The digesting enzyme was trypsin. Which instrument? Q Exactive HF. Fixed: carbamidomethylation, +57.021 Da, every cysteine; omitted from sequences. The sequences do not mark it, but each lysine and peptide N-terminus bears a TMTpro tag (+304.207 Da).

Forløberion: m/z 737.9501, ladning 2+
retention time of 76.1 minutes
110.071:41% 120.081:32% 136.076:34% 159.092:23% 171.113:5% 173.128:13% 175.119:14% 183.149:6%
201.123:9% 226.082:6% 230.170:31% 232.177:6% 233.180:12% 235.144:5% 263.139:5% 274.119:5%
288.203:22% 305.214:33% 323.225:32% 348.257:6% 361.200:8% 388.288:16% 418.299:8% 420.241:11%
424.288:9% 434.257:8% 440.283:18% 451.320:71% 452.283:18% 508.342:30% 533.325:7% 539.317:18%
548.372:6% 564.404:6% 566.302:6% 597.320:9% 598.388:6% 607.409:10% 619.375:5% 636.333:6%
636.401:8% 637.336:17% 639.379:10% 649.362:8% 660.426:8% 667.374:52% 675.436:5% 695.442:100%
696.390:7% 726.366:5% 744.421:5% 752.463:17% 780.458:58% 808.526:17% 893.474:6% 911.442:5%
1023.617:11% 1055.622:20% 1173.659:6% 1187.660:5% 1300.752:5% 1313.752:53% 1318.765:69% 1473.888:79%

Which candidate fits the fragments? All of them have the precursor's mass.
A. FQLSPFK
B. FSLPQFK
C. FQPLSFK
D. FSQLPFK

The answer is FSQLPFK, option D.

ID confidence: firm
Matched peaks: {"451.32": "y1", "598.39": "y2", "695.44": "y3", "808.53": "y4", "1023.62": "y6", "452.28": "b1", "539.32": "b2", "667.37": "b3", "780.46": "b4", "649.36": "b3-18", "424.29": "a1", "639.38": "a3", "752.46": "a4", "120.08": "Imm-F", "305.21": "tag ion"}